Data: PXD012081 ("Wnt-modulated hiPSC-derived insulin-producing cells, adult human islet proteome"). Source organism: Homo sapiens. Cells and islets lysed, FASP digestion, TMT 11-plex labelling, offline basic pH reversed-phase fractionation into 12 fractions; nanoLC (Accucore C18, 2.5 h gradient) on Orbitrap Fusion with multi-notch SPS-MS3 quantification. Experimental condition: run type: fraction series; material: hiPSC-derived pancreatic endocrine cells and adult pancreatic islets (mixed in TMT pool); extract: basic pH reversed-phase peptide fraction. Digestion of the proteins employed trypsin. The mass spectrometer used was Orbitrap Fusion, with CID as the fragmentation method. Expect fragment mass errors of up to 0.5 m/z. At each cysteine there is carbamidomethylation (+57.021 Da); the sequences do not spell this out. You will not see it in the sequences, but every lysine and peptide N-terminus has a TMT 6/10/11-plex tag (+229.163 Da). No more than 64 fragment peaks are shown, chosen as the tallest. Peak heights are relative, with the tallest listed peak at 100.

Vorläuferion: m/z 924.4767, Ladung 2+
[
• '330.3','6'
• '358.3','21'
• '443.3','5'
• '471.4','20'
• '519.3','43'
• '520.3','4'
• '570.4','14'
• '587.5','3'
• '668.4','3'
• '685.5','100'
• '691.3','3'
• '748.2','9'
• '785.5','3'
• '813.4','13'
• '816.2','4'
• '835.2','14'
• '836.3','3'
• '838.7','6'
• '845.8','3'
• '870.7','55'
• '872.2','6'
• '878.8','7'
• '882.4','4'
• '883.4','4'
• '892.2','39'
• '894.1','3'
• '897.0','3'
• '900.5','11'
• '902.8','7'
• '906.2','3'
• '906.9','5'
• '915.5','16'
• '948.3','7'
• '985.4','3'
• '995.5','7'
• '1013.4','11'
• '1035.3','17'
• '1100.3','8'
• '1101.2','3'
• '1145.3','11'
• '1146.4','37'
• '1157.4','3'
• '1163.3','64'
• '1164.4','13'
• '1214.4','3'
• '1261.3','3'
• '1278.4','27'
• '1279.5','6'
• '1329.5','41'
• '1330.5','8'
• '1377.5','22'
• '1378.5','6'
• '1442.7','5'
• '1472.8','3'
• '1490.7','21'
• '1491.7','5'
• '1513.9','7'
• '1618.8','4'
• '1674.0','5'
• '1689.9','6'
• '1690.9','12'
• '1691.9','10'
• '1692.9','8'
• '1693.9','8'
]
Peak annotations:
685.5  b4
1163.3  y11
519.3  y4
1329.5  b11
1146.4  y11-NH3
1278.4  y12
1377.5  y13
358.3  b1
1490.7  y14
471.4  b2
1035.3  y10
915.5  precursor-H2O++
570.4  b3
835.2  y8
1164.4  y11 M+1
813.4  b5
1013.4  b7
900.5  b6
748.2  y7
1330.5  b11 M+1
948.3  y9
995.5  b7-H2O
1513.9  b13
1279.5  y12 M+1
1378.5  y13 M+1
330.3  a1
1442.7  b12
1491.7  y14 M+1
1674.0  b14
443.3  a2
882.4  b6-H2O
520.3  y4 M+1
785.5  a5
1472.8  y14-H2O
1261.3  y12-NH3
836.3  y8 M+1
1157.4  b9
691.3  y6
1214.4  b10
668.4  b4-NH3
Peptide candidates:
* QIVDQSLSGGDLACR: 99%
Modified residues: only the fixed ones | Formula: C73[13C]4H131N22[15N]O27S | Mass error: -1.2 ppm | Species: Homo sapiens | Measured neutral mass: 1846.939 Da | Residues the ladder does not order: none